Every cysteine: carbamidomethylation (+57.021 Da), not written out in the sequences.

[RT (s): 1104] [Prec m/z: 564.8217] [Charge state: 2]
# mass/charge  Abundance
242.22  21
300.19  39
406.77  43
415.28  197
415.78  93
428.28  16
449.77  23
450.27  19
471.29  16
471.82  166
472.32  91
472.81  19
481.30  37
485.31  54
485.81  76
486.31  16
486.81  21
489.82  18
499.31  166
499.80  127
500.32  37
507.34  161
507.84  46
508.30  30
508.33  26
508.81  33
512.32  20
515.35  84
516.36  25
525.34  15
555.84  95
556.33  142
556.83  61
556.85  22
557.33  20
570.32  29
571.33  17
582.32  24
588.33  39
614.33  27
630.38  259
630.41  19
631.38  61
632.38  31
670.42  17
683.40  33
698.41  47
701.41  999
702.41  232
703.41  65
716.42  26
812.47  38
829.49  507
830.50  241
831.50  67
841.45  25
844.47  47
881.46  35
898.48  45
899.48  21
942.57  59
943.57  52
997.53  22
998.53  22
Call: DALKADRAGVL [confident, 99%]
Modifications: none
Formula: C48H85N15O16
Mass error: -0.9 ppm
Matched intensity: 68%
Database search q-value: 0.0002
Source protein: Guanine nucleotide-binding protein G(I)/G(S)/G(T) subunit beta-1 (GNB1, P62873)
Taxon: Homo sapiens
Order taken from the database: R7-A8
Explained peaks:
ion	m/z
y5	515.35
y6	630.38
y7	701.41
y8	829.49
y8(2+)	415.28
y9	942.57
y9(2+)	471.82
y10(2+)	507.34
b3	300.19
b4	428.28
b5	499.31
b6	614.33
b8	841.45
b9	898.48
b10	997.53
y7-H2O	683.40
y8-NH3	812.47
b5-H2O	481.30
b9-NH3	881.46
parent-H2O(2+)	555.84
y5 M+1	516.36
y7 M+1	702.41
y8 M+1	830.50
b9 M+1	899.48

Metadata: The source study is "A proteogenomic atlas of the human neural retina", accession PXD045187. Sample organism: Homo sapiens. Retina homogenised, reduced/alkylated, in-solution digestion with trypsin, chymotrypsin or LysC+AspN; Evosep One C18 (30 samples/day), timsTOF Pro 2, positive mode dda-PASEF. Recorded for this sample: material: neural retina; clinical group: healthy (no visual impairment). Protein cleavage by chymotrypsin. Which instrument? timsTOF Pro 2. Fragments were measured at unit resolution, so match them within 0.5 m/z.